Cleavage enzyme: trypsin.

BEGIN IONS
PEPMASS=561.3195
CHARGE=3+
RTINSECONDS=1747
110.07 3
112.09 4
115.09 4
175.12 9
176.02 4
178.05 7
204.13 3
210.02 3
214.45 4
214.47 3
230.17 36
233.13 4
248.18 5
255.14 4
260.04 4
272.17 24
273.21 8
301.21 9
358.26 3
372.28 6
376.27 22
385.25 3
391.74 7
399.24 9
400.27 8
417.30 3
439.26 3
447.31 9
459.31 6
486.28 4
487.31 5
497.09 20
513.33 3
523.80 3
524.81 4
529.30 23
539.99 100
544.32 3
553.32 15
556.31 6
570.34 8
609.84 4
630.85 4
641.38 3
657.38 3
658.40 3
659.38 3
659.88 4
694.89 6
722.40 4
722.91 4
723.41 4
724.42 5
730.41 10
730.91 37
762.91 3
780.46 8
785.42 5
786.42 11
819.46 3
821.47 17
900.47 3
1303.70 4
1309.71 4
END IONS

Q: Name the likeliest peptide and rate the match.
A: [TMT6plex]-AVSM[Oxidation]ARPYNAK[TMT6plex]
Confidence: 99%
Alternatives: none found

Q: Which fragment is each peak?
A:
ion	m/z
imm(R-NH3)	112.09
cleaved tag	230.17
a1	273.21
b1	301.21
y1-H2O	358.26
a2	372.28
y1	376.27
b2	400.27
y2	447.31
a3	459.31
b3	487.31
y7++	524.81
precursor-CH4SO+++	539.99
y3-NH3	544.32
b4-CH4SO	570.34
b5-CH4SO	641.38
y4	724.42
y5	821.47

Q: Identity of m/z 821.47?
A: That's y5 at m/z 821.47, in other words the last 5 residues (PYNAK), charge 1+.